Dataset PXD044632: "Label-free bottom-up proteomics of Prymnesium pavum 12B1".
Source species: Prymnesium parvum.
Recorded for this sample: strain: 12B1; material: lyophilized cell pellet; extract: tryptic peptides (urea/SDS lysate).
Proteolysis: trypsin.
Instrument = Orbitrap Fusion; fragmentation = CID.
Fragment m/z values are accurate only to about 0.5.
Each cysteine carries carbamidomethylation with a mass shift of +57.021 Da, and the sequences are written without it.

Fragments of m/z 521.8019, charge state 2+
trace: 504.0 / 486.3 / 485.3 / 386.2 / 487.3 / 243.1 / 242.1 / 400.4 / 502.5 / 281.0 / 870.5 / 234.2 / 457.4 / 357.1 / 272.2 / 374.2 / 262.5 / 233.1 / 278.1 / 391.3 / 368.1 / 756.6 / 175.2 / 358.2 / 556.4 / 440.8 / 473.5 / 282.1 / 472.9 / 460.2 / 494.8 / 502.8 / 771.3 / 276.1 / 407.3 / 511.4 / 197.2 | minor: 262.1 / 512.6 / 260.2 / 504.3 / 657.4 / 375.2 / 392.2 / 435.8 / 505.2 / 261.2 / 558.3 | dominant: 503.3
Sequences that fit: {"ATGGVVASKPR": "99%"}
Molecular formula: C44H79N15O14
Monoisotopic mass: 1041.5931 Da
Cleavages seen: 5 of 10
Species: Prymnesium parvum
Precursor neutral mass: 1041.589 Da
Stretches of unproven order: G3-V5, S8-R11
Fragment annotation:
487.3 → y4
558.3 → y5
657.4 → y6
435.8 → y9^2+
486.3 → y10^2+
386.2 → b5
485.3 → b6
512.6 → precursor-H2O^2+